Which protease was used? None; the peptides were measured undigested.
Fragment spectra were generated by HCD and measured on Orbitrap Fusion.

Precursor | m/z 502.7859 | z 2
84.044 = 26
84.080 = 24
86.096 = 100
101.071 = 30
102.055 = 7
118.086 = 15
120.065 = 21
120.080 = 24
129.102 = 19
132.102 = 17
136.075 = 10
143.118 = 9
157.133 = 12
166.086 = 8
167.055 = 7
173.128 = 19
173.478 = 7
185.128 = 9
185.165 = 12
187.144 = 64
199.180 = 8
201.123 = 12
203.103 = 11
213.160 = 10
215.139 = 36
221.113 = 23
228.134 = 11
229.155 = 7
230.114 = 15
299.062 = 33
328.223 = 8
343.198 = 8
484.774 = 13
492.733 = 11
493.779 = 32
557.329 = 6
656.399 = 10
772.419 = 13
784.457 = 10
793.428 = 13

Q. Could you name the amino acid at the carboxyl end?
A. Threonine (T).

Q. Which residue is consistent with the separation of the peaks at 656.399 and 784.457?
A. The residue mass of glutamine (Q) is 128.059, which matches the gap of 128.058.

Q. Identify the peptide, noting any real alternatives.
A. TLLTQVQTT
Estimated confidence: confident

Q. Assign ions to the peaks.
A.
ion	m/z
y1 +T	120.065
y2 +T	221.113
b2 +TL	215.139
b3 +L	328.223
b5 +TQ	557.329
b6 +V	656.399
b7 +Q	784.457
y1-H2O	102.055
y2-H2O	203.103
y7-H2O	772.419
a2	187.144
p-H2O^2+	493.779
internal-QV	228.134
internal-TQ	230.114
internal-LTQ	343.198
Imm-Q-NH3	84.044
Imm-L/I	86.096
Imm-Q	101.071

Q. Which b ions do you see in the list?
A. b2, b3, b5, b6 and b7.

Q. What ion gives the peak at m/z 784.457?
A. m/z 784.457 is assigned as b7, that is, the first 7 residues (TLLTQVQ), charge 1+.